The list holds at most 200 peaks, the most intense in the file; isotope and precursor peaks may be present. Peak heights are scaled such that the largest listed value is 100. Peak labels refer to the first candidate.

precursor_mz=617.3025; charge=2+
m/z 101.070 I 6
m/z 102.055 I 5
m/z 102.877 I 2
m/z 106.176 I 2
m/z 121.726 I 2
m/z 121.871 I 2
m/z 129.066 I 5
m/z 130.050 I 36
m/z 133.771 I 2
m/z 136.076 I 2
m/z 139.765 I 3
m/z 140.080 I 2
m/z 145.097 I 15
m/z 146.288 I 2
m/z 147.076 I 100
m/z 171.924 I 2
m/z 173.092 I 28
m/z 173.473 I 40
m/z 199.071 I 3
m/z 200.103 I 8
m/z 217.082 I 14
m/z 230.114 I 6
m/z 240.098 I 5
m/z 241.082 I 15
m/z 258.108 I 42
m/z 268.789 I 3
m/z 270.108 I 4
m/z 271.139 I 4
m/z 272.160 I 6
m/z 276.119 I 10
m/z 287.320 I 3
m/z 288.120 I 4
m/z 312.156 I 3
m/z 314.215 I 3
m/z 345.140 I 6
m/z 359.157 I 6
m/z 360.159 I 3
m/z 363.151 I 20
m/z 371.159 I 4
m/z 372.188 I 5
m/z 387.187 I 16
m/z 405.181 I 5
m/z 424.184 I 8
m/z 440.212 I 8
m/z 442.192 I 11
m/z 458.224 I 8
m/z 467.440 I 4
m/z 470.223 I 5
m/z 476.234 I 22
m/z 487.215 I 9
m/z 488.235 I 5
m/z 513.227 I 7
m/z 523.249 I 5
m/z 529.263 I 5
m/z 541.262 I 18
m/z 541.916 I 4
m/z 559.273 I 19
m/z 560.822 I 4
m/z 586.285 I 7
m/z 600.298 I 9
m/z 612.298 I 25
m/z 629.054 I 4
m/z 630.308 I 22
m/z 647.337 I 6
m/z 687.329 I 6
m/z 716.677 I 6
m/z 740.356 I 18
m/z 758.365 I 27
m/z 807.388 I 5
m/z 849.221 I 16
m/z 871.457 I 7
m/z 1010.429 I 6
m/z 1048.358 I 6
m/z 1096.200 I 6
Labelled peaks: 101.070 imm. Q, 102.055 imm. E, 129.066 y1-H2O, 130.050 y1-NH3, 145.097 a2, 147.076 y1, 173.092 b2, 199.071 internal DT-H2O, 200.103 internal AQ, 217.082 internal DT, 258.108 y2-H2O, 270.108 internal DTA-H2O, 271.139 internal AAQ, 272.160 b3, 276.119 y2, 288.120 internal DTA, 345.140 y3-H2O, 359.157 internal DTAA, 360.159 internal DTAA iso1, 363.151 y3, 372.188 internal TAAQ, 387.187 b4, 458.224 y4-H2O, 470.223 b5-H2O, 476.234 y4, 488.235 b5, 541.262 b6-H2O, 559.273 b6, 586.285 y5-H2O, 612.298 b7-H2O, 630.308 b7, 740.356 b8-H2O, 758.365 b8, 871.457 b9
Plausible peptides:
* TAVDTAAQISEQ (confidence 99%)
Modifications: none
Elemental formula: C50H84N14O22
Monoisotopic mass: 1232.5885 Da
Matched intensity: 68%
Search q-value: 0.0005
Protein's organism: Homo sapiens

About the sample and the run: Material from Homo sapiens was analysed. Conditions of this sample: material: B lymphoblastoid cells (EBV-transformed), HLA-DQ8 immunopurified peptides; extract: anti-HLA-DQ immunoaffinity, acid elution. Protease digestion: not performed. The measurements were made on Orbitrap Fusion.